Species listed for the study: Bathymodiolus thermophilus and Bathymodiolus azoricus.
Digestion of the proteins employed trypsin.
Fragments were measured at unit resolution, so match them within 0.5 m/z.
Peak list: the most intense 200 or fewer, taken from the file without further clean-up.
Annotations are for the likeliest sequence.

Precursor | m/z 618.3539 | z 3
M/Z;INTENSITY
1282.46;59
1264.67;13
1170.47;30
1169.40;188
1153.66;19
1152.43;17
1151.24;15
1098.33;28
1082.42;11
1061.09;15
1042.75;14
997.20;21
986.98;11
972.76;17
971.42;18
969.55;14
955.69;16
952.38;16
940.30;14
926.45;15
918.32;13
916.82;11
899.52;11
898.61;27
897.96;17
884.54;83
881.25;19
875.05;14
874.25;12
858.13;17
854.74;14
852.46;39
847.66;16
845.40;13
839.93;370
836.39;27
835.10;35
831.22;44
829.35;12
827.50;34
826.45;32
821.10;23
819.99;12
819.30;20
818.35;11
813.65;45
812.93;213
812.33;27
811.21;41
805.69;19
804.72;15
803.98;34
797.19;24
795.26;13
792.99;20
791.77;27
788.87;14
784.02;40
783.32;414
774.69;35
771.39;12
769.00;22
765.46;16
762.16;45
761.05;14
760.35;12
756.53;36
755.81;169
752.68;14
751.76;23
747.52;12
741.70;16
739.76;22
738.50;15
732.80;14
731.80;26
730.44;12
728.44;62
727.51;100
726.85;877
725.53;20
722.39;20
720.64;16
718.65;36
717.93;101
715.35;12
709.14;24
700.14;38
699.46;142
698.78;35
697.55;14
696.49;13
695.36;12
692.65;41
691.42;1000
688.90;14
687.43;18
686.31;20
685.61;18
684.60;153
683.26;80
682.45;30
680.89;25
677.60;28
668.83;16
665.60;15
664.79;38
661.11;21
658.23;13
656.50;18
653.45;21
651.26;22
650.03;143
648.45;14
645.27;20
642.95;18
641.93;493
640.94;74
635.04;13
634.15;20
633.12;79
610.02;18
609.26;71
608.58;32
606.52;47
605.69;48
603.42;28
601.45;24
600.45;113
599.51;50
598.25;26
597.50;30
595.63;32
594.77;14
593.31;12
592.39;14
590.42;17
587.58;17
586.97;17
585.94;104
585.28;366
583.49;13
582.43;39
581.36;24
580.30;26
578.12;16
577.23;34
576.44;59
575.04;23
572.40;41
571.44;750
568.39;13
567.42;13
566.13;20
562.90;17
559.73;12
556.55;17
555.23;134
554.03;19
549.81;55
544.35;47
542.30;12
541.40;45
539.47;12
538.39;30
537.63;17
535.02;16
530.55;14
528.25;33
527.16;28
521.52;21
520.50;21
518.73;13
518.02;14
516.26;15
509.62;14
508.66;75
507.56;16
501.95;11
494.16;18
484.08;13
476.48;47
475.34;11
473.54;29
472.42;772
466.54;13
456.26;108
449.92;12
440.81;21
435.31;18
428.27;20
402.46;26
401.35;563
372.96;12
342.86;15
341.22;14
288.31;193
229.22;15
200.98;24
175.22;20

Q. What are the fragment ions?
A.
y1	175.22
y2	288.31
y3	401.35
y3 iso1	402.46
b4	456.26
y4	472.42
y4 iso1	473.54
b5	555.23
y5	571.44
y5 iso1	572.40
b11(2+)	585.28
y11(2+)	585.94
b12(2+)	641.93
y12(2+)	650.03
b6	683.26
y6	684.60
y6 iso1	685.61
b13(2+)	691.42
y13(2+)	699.46
b14-H2O(2+)	717.93
b14(2+)	726.85
y7 or y14(2+)	755.81
b15(2+)	783.32
y15(2+)	812.93
b16(2+)	839.93
y8	884.54
b8	898.61
b8 iso1	899.52
b11	1169.40
b11 iso1	1170.47

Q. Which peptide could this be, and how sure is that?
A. DLNLVQQSAEALVAILR, probability 99%

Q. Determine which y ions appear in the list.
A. y1, y2, y3, y4, y5, y6, y8, y11, y12, y13 and y15.